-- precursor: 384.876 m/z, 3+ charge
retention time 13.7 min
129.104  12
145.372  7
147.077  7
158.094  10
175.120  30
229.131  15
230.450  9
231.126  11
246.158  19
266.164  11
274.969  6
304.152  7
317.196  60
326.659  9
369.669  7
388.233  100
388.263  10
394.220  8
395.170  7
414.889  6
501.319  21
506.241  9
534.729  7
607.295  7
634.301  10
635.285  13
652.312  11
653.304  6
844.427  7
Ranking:
1. KHQEELAAAR | almost certain
Chemical formula: C48H81N17O16; From protein: Eukaryotic translation initiation factor 3 subunit A (LOC113502878, A0A7E5WI27); Protein's organism: Trichoplusia ni; Neutral mass: 1151.606 Da; Order taken from the database: K1-H2
What each peak is: 158.09 [y1-NH3]; 175.12 [y1]; 229.13 [y2-NH3]; 246.16 [y2]; 266.16 [b2]; 317.20 [y3]; 326.66 [b5²⁺]; 388.23 [y4]; 394.22 [b3]; 395.17 [int HQE]; 501.32 [y5]; 506.24 [b4-NH3]; 634.30 [b5-H2O]; 635.29 [b5-NH3]; 652.31 [b5]

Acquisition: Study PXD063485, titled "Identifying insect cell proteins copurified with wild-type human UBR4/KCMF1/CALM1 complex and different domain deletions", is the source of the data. Origin (species): Trichoplusia ni. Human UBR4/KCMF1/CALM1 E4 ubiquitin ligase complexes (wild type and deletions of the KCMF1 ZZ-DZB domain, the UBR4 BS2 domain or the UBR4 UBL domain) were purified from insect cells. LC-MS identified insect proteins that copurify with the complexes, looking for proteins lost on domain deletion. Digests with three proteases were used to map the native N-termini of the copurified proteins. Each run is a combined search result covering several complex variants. Recorded for this sample: strain: High Five cells; material: purified recombinant human UBR4/KCMF1/CALM1 complex with copurified insect proteins; extract: HisTrap affinity and size-exclusion purification. For digestion, trypsin was used. Mass spectrometer: Orbitrap Exploris 480. Fragmentation method: HCD.